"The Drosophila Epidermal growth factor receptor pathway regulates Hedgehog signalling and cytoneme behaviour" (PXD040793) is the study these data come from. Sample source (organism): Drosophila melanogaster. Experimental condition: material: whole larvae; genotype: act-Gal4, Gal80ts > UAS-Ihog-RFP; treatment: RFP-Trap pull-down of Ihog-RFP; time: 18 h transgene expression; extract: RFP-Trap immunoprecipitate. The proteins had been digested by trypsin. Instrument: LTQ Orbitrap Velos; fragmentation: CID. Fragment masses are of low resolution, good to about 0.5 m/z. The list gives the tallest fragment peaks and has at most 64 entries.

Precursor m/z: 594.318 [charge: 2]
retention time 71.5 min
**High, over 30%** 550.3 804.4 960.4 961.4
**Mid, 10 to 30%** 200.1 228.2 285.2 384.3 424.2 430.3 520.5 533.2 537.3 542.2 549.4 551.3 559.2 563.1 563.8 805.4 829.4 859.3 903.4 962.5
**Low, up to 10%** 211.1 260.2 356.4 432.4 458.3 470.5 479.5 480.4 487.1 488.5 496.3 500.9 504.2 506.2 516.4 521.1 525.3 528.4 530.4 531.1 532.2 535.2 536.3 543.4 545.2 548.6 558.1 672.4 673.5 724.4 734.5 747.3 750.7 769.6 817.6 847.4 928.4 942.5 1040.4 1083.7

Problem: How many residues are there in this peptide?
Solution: Length: 12 residues.

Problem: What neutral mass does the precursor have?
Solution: Neutral mass = 2 × (m/z − 1.00728) = 1186.621 Da.

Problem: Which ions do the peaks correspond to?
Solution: a2 200.1 | b2-NH3 211.1 | b2 228.2 | y2 260.2 | b3 285.2 | a4 356.4 | b4 384.3 | b5-NH3 424.2 | y4 432.4 | y11 2+ 537.3 | y5 545.2 | y7 747.3 | y8 804.4 | y8 M+1 805.4 | y9 903.4 | b10 928.4 | y10-H2O 942.5 | y10 960.4 | y10 M+1 961.4

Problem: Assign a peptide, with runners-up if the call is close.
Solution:
1. NIGVGSDIGDLK [99%]